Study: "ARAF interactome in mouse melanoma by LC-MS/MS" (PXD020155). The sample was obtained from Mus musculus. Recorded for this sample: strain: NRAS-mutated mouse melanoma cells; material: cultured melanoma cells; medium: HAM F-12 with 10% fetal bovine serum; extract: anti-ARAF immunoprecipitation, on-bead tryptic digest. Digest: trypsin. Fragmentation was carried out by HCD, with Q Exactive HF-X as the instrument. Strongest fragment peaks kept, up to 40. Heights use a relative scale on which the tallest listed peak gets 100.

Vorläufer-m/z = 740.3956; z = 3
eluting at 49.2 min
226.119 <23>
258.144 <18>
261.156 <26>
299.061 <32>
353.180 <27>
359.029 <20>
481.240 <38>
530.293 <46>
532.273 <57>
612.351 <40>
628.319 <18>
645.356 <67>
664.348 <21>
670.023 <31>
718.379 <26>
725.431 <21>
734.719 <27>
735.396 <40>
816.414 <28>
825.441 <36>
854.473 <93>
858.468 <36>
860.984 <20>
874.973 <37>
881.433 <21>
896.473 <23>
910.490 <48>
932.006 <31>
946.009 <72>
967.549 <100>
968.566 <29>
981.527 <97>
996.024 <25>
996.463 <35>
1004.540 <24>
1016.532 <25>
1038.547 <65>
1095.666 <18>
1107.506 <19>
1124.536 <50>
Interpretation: RNVLELEIKQDYTSPGTQK, probability 99%
Molecular formula: C96H159N27O33
Precursor mass error: +2.5 ppm
Backbone bonds with an ion: 9 of 18
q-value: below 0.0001
Source protein: Transcription initiation factor TFIID subunit 2 (Taf2, Q8C176)
Position in protein: 531-549
Neutral mass: 2218.165 Da
Order taken from the database: R1-E5, T13-S14, P15-K19
Identified fragments:
b8	967.549
b7	854.473
y10	1124.536
y5	530.293
b5	612.351
y9	996.463
p-NH3^3	734.719
y7	718.379
b6	725.431
y8	881.433
y10-NH3	1107.506
y2-NH3	258.144
b9	1095.666